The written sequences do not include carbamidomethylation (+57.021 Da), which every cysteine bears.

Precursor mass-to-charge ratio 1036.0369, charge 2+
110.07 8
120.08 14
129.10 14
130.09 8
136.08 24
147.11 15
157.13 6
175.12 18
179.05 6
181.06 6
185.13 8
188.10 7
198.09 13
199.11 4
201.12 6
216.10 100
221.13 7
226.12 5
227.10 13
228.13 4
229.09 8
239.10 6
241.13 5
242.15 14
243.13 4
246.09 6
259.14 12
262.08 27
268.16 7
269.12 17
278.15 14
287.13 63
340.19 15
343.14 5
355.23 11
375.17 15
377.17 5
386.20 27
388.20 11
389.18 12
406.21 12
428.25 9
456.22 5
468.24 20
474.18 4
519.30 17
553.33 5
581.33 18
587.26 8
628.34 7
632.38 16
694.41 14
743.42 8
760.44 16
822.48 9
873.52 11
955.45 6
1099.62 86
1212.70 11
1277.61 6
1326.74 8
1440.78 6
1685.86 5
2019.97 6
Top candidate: NTAVMNNNLPEIQLLQMK
Estimated probability: 99%
Next best: none found
Mods: none
Calculated mass: 2070.0602 Da
Matched intensity: 73%
Organism: Spodoptera frugiperda
Interpreted peaks: 129.10: y1-H2O; 130.09: y1-NH3; 147.11: y1; 188.10: a2; 198.09: b2-H2O; 199.11: int. PE-CO; 216.10: b2; 227.10: int. PE; 228.13: int. NL; 229.09: int. NN; 242.15: int. IQ; 243.13: int. EI; 246.09: int. MN; 259.14: a3; 269.12: b3-H2O; 278.15: y2; 287.13: b3; 340.19: int. LPE; 343.14: int. NNN; 355.23: int. IQL; 386.20: b4; 388.20: y3-H2O; 389.18: y3-NH3; 406.21: y3; 456.22: int. NNNL; 468.24: int. PEIQ; 474.18: int. MNNN; 519.30: y4; 581.33: int. PEIQL; 632.38: y5; 694.41: int. PEIQLL; 760.44: y6; 873.52: y7; 1099.62: y9; 1212.70: y10; 1326.74: y11; 1440.78: y12; 1685.86: y14

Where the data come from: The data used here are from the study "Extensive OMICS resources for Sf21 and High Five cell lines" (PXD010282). Species listed for the study: Spodoptera frugiperda and Trichoplusia ni. Sample details: strain: Sf21; material: cells; extract: tryptic peptides, high pH reversed-phase prefractionated; method: MaxQuant Andromeda peak list, HCD FTMS. Digestion was done with trypsin. Fragment peaks have been charge-reduced to 1+ wherever their charge could be determined.